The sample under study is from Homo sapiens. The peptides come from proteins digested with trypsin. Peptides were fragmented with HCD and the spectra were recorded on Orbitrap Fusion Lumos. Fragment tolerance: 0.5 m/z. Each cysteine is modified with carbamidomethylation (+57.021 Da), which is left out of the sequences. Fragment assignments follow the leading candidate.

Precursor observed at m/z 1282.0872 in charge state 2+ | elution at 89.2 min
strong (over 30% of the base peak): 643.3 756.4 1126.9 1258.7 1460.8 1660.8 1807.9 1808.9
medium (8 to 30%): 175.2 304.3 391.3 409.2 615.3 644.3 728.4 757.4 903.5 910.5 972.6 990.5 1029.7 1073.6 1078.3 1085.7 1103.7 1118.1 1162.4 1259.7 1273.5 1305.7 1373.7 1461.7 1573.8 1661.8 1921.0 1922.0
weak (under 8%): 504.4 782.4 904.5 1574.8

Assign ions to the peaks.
{"175.2": "y(1) +R", "504.4": "y(4) +LTD", "782.4": "y(6) +FM", "910.5": "y(7) +Q", "1073.6": "y(8) +Y", "1258.7": "y(10) +NA", "1373.7": "y(11) +D", "1460.8": "y(12) +S", "1573.8": "y(13) +I", "1660.8": "y(14) +S", "1807.9": "y(15) +F", "1921.0": "y(16) +I", "1029.7": "y(17)^2 +H", "1126.9": "y(19)^2 +PP", "1162.4": "y(20)^2 +A", "409.2": "b(4)", "643.3": "b(6) +PH", "756.4": "b(7) +I", "903.5": "b(8) +F", "990.5": "b(9) +S", "1103.7": "b(10) +I", "1305.7": "b(12) +SD", "972.6": "b(9)-H2O", "1085.7": "b(10)-H2O", "615.3": "a(6)", "728.4": "a(7)", "391.3": "y(3) or b(4)-H2O", "1078.3": "y(18)^2 or b(19)-H2O^2", "1273.5": "p-H2O^2", "644.3": "b(6) isotope", "757.4": "b(7) isotope", "1259.7": "y(10) isotope", "1461.7": "y(12) isotope", "1574.8": "y(13) isotope", "1661.8": "y(14) isotope", "1808.9": "y(15) isotope", "1922.0": "y(16) isotope"}

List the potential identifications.
* [Gln->pyro-Glu]-QEAPPHIFSISDNAYQFMLTDR | 90%